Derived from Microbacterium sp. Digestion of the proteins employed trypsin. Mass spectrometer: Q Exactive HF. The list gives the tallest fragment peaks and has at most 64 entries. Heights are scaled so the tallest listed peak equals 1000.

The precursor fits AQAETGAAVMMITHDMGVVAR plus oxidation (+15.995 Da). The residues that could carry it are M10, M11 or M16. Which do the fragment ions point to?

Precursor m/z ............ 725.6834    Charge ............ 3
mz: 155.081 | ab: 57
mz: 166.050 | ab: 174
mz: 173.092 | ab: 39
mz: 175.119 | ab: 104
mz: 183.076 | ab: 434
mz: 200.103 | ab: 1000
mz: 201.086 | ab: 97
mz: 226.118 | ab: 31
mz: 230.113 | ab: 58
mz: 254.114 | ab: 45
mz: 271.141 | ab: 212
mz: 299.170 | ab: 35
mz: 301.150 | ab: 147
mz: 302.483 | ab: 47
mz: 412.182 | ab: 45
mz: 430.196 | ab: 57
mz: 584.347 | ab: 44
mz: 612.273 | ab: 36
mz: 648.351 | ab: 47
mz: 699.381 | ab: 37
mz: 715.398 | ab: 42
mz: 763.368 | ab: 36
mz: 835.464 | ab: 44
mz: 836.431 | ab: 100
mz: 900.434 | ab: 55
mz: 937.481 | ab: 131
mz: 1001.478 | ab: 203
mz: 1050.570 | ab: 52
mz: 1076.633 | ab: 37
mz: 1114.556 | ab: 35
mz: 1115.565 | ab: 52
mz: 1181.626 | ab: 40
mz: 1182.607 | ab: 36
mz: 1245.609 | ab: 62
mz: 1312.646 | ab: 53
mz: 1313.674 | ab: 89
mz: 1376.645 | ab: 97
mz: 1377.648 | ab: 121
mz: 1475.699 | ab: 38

Site = M16; peptide = AQAETGAAVMMITHDM[+15.9949]GVVAR. Localization to M16 is in line with y6 at 648.351, y8 at 900.434 and y9 at 1001.478; localization to M11 is not. y8 at 900.434, y9 at 1001.478 and y11 at 1245.609: consistent with M16, not with M10.

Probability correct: 99%
Identified fragments:
- internal AE-CO, 173.09
- y1, 175.12
- b2-NH3, 183.08
- b2, 200.10
- internal AE, 201.09
- internal TGA, 230.11
- b3-NH3, 254.11
- b3, 271.14
- internal GAAV, 299.17
- internal TGAA, 301.15
- y6-CH4SO, 584.35
- b7-NH3, 612.27
- y6, 648.35
- y7-CH4SO, 699.38
- y7, 763.37
- y8-CH4SO, 836.43
- y8, 900.43
- y9-CH4SO, 937.48
- y9, 1001.48
- y10-CH4SO, 1050.57
- y10, 1114.56
- y11, 1245.61
- y12-CH4SO, 1312.65
- y12, 1376.65
- y12 13C, 1377.65
- y13, 1475.70